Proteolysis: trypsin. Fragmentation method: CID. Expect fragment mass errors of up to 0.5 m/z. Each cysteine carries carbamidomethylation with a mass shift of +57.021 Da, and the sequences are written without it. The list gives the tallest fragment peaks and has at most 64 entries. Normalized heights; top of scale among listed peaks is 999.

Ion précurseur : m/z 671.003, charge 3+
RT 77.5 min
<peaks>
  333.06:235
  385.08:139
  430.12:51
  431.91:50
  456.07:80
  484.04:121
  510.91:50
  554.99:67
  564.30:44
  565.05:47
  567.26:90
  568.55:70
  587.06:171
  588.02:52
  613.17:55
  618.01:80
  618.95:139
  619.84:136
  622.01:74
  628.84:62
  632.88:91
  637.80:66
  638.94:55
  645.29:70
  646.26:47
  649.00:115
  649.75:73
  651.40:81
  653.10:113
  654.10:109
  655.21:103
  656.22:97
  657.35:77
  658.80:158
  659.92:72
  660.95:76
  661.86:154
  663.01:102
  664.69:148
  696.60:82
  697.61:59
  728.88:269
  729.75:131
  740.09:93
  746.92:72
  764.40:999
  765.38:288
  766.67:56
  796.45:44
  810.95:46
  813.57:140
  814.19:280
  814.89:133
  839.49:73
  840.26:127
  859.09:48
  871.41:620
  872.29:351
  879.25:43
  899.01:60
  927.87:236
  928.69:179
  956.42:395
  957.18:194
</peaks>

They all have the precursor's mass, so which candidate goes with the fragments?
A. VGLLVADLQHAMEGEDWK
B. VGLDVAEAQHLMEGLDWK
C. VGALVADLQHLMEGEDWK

Answer: B, VGLDVAEAQHLMEGLDWK. Matching the b and y ions to the spectrum gives 8 for A, 20 for B and 5 for C.

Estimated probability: 99%
Ions assigned:
333.06	y2
385.08	b4
430.12	y3-H2O
484.04	b5
510.91	b10^2+
567.26	b11^2+
628.84	y10^2+
632.88	b12^2+
664.69	y11^2+
728.88	y12^2+
764.40	y13^2+
814.19	y14^2+
840.26	b16^2+
871.41	y15^2+
927.87	y16^2+
956.42	y17^2+